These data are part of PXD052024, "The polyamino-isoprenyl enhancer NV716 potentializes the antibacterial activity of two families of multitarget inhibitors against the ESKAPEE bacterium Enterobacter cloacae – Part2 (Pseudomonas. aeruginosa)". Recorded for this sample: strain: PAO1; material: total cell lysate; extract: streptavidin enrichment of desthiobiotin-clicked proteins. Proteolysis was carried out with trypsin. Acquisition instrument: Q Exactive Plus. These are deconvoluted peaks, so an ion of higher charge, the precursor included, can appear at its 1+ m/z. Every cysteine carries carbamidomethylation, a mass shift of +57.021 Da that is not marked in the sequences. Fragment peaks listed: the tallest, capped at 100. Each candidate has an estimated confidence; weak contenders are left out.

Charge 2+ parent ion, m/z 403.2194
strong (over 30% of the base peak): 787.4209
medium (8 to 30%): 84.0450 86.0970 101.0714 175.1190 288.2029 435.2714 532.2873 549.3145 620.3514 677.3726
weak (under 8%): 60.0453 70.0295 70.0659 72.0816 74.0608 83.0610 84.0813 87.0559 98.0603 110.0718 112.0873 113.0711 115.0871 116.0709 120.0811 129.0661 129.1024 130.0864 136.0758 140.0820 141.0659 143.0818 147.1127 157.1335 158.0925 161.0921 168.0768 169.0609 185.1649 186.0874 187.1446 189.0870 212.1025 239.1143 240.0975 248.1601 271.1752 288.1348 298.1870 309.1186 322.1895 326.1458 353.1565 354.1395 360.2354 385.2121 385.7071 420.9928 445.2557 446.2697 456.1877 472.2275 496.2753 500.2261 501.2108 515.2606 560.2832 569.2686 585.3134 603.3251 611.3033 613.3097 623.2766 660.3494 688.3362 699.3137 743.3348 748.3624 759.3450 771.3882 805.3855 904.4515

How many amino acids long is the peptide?
7 residues long.

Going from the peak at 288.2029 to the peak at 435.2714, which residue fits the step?
A difference of 147.0685 is observed; it matches phenylalanine (F), residue mass 147.0684.

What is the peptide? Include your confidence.
QGANFLR [secure]

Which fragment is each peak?
- y1, 175.1190
- y2, 288.2029
- y3, 435.2714
- y4, 549.3145
- y5, 620.3514
- y6, 677.3726
- b2, 186.0874
- y2-NH3, 271.1752
- y4-NH3, 532.2873
- y5-NH3, 603.3251
- y6-NH3, 660.3494
- b2-H2O, 168.0768
- b2-NH3, 169.0609
- b3-H2O, 239.1143
- b3-NH3, 240.0975
- b4-H2O, 353.1565
- b4-NH3, 354.1395
- b5-H2O, 500.2261
- b5-NH3, 501.2108
- b6-H2O, 613.3097
- a1, 101.0714
- a2, 158.0925
- internal-GA, 129.0661
- imm(Q-NH3), 84.0450
- imm(L/I), 86.0970
- imm(N), 87.0559
- imm(R-NH3), 112.0873
- imm(F), 120.0811